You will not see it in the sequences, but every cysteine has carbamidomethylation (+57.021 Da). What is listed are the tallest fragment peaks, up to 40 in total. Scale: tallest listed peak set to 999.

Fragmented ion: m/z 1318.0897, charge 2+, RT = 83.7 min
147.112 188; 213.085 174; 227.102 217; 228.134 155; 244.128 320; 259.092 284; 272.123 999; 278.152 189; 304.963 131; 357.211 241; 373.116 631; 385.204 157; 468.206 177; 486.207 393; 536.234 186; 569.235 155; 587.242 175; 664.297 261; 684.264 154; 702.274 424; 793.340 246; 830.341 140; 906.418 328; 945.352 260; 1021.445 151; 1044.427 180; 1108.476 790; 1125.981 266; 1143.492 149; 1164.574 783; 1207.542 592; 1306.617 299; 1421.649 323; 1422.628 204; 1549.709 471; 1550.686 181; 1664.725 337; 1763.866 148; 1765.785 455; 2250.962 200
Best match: N[Deamidated]GVLPDCLTDGADVVSDLEQEEMK (confidence 95%)
Molecular formula: C108H175N27O45S2
Calculated monoisotopic mass: 2634.1677 Da
Precursor mass error: -1.1 ppm
Explained intensity: 72%
Backbone bonds with an ion: 17 of 23
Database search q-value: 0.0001
Source protein: Cilia- and flagella-associated protein 36 (Cfap36, Q8C6E0)
Measured neutral mass: 2634.165 Da
Residues whose order the peaks leave open: N1-V3, P5-L8
Interpreted peaks: 147.112 is y1, 278.152 is y2, 536.234 is y4, 664.297 is y5, 793.340 is y6, 906.418 is y7, 1021.445 is y8, 1108.476 is y9, 1207.542 is y10, 1306.617 is y11, 1421.649 is y12, 1549.709 is y14, 1664.725 is y15, 1765.785 is y16, 2250.962 is y20, 1125.981 is y20 2+, 272.123 is b3, 385.204 is b4, 1143.492 is b11, 244.128 is a3, 357.211 is a4, 213.085 is internal-PD, 259.092 is internal-EE, 373.116 is internal-PDC, 702.274 is internal-PDCLTD

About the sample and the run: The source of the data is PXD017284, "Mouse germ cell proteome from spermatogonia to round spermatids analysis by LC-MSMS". The sample material stems from Mus musculus. The protease used was trypsin. Instrument: Q Exactive HF, HCD.